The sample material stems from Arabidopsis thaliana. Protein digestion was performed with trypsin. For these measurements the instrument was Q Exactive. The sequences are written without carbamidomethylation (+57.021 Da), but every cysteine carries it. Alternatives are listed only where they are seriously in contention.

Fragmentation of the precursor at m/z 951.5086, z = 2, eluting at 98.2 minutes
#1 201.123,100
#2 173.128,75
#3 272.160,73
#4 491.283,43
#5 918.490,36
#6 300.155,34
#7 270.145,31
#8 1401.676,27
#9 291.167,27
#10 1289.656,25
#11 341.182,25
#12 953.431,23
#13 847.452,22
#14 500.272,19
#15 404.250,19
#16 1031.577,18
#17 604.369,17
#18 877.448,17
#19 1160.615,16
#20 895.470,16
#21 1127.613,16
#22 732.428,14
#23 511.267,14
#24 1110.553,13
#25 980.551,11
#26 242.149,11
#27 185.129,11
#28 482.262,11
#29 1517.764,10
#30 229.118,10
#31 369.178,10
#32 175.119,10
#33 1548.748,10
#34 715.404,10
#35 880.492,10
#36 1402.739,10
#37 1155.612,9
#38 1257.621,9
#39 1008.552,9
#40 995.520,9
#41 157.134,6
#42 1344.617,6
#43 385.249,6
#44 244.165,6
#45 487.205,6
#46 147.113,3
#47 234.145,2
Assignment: SLALDIEELADQLSLGSK
P(correct): 99%
Calculated monoisotopic mass: 1900.9993 Da; Matched intensity: 70%; Residues the ladder does not order: S1-L2
Assignments: 147.11 [y(1)], 157.13 [int LA-CO], 173.13 [a(2)], 185.13 [int LA], 201.12 [b(2)], 229.12 [int LD], 234.15 [y(2)], 242.15 [int QL], 244.17 [a(3)], 272.16 [b(3)], 291.17 [y(3)], 300.16 [int ALD], 385.25 [b(4)], 404.25 [y(4)], 482.26 [b(5)-H2O], 487.21 [int DIEE], 491.28 [y(5)], 500.27 [b(5)], 604.37 [y(6)], 715.40 [y(7)-NH3], 732.43 [y(7)], 847.45 [y(8)], 918.49 [y(9)], 1031.58 [y(10)], 1160.62 [y(11)], 1289.66 [y(12)], 1402.74 [y(13)], 1517.76 [y(14)]